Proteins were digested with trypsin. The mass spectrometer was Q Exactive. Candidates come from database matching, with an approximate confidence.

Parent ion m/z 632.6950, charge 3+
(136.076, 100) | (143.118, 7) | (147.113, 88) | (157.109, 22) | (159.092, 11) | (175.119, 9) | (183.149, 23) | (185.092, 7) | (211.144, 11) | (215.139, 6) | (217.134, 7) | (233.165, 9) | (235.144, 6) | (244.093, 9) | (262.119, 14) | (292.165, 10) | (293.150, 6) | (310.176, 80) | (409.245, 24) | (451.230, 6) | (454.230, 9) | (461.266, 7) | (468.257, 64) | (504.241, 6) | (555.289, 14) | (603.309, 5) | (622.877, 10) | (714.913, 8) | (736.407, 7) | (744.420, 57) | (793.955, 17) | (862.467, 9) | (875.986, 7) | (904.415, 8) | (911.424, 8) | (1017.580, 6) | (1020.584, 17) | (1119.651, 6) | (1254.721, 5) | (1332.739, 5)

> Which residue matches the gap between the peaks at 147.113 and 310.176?
The spacing of 163.063 matches tyrosine (Y), whose residue mass is 163.063.

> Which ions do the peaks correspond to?
147.113 y1 | 310.176 y2 | 409.245 y3 | 862.467 y7 | 714.913 y12++ | 468.257 b4 | 555.289 b5 | 461.266 b8++ | 622.877 b11++ | 744.420 b13++ | 793.955 b14++ | 292.165 y2-H2O | 293.150 y2-NH3 | 451.230 b4-NH3 | 1017.580 b9-NH3 | 183.149 internal-PL-CO | 185.092 internal-SP | 211.144 internal-PL | 244.093 internal-QD | 454.230 internal-PLQD | 136.076 imm(Y)

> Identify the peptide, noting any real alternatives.
RPVDSPLRLPLQDVYK
How sure: high, 99%
Close rivals: -

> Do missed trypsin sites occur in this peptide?
Total missed: 1 (after R8).

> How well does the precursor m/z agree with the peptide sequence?
The m/z should be 632.6949 in theory, so the error is +0.2 ppm.

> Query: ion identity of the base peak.
The peak at m/z 136.076 is the ion imm(Y), which here means the immonium ion of tyrosine.